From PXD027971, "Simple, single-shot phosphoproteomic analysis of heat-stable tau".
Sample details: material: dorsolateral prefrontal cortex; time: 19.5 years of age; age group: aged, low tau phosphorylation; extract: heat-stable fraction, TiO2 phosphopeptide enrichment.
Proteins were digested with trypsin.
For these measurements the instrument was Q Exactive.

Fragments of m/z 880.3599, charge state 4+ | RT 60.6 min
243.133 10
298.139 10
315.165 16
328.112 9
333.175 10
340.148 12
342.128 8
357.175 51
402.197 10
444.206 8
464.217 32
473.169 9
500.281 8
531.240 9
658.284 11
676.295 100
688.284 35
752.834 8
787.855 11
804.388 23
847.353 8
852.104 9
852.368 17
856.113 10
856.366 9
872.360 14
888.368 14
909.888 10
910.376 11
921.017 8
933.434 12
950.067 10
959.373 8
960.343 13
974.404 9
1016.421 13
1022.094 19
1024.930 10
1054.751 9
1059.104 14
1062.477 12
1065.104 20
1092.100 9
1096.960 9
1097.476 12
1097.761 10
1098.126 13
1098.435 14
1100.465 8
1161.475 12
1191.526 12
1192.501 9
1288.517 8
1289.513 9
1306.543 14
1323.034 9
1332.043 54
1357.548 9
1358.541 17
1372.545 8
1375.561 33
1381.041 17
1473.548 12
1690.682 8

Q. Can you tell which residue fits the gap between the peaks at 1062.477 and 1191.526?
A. The observed gap, 129.049, agrees with the residue mass of glutamate (E), 129.043.

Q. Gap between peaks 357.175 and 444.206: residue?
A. A residue mass of 87.032, that of serine (S), matches the observed gap of 87.031.

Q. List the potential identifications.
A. NLESEGKPEDEGSTEDEAKS[Phospho]DEEEKPDMEGK
Estimated probability: 0.99

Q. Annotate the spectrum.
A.
243.13 int(LE)
315.17 y3-18
333.18 y3
340.15 b3-17
342.13 int(PED)
357.18 b3
402.20 int(SEGK)
444.21 b4
464.22 y4
473.17 int(PDME)
658.28 y6-18
676.30 y6
688.28 y12-98^2
787.86 y14-98^2
804.39 y7
852.37 y15-98^2
909.89 y16-98^2
921.02 y24^3
933.43 y8
974.40 y17-98^2
1024.93 y18-98^2
1054.75 y28^3
1062.48 y9
1096.96 y20-98^2
1097.76 y29^3
1098.44 b20-17^2
1161.48 y21-98^2
1191.53 y10
1288.52 y11-18
1289.51 y11-17
1306.54 y11
1332.04 y24-98^2
1375.56 y12-98
1381.04 y24^2
1473.55 y12

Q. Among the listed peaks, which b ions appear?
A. b3 and b4.

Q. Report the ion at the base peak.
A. m/z 676.295: y6, the last 6 residues (PDMEGK), charge 1+.

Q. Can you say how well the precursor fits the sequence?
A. Calculated m/z 880.3595 implies an error of +0.5 ppm.

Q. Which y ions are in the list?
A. y3, y4, y6, y7, y8, y9, y10, y11, y12, y24, y28 and y29.